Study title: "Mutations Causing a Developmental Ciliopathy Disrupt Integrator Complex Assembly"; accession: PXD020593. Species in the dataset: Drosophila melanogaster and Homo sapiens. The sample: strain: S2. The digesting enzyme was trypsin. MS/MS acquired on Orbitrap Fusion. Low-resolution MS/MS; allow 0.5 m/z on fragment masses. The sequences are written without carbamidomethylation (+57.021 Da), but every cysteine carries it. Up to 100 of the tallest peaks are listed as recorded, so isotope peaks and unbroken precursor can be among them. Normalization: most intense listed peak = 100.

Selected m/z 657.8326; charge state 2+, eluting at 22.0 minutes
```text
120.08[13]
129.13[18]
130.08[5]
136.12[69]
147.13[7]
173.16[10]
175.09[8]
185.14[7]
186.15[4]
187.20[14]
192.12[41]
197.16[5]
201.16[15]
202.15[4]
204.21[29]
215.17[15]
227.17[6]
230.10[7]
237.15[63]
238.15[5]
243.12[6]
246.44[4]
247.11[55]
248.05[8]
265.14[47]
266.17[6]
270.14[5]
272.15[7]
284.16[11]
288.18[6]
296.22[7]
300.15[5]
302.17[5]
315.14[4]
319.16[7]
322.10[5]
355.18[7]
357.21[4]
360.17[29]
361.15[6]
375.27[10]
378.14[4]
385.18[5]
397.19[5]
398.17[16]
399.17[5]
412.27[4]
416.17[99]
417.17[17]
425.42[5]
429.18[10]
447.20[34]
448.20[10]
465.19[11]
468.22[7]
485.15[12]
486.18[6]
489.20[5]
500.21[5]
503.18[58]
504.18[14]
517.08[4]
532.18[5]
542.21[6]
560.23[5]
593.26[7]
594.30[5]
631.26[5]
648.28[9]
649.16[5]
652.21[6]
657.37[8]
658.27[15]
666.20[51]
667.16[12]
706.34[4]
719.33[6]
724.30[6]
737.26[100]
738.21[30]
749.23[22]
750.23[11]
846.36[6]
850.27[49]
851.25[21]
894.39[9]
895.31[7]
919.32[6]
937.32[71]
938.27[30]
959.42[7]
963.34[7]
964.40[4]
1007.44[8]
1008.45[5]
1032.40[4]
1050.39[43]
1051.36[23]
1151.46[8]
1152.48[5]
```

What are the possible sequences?
YTLSIAYSPDGK (high)

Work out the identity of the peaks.
129.13,y1-H2O
147.13,y1
204.21,y2
237.15,a2
247.11,b2-H2O
265.14,b2
319.16,y3
360.17,b3-H2O
361.15,b3-H2O iso1
378.14,b3
398.17,y4-H2O
416.17,y4
417.17,y4 iso1
447.20,b4-H2O
448.20,b4-H2O iso1
465.19,b4
485.15,y5-H2O
503.18,y5
504.18,y5 iso1
560.23,b5-H2O
631.26,b6-H2O
666.20,y6
667.16,y6 iso1
719.33,y7-H2O
737.26,y7
738.21,y7 iso1
850.27,y8
851.25,y8 iso1
919.32,y9-H2O
937.32,y9
938.27,y9 iso1
1032.40,y10-H2O
1050.39,y10
1051.36,y10 iso1
1151.46,y11
1152.48,y11 iso1

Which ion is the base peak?
For m/z 737.26, the assignment is y7: the last 7 residues (AYSPDGK), charge 1+.